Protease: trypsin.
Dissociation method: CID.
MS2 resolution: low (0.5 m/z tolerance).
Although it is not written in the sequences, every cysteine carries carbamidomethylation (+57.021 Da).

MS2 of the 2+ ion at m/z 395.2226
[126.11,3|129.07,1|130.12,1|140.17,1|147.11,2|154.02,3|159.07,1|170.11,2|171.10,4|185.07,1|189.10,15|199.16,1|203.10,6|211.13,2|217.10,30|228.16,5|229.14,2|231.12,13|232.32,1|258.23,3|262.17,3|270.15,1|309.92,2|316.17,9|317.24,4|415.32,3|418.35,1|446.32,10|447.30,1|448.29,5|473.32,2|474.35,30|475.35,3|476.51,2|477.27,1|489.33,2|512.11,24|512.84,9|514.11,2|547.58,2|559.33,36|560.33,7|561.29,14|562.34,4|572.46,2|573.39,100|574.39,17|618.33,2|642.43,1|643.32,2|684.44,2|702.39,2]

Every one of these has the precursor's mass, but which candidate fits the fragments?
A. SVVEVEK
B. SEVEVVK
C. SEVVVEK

C, that is, SEVVVEK. b and y ions matched to peaks: 5 for A, 7 for B and 9 for C.

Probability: 99%
Ions assigned: {"y1": 147.11, "y4": 474.35, "y5": 573.39, "b2": 217.10, "b3": 316.17, "b4": 415.32, "b6": 643.32, "y2-H2O": 258.23, "y6-H2O": 684.44, "a2": 189.10, "y4 isotope": 475.35, "y5 isotope": 574.39}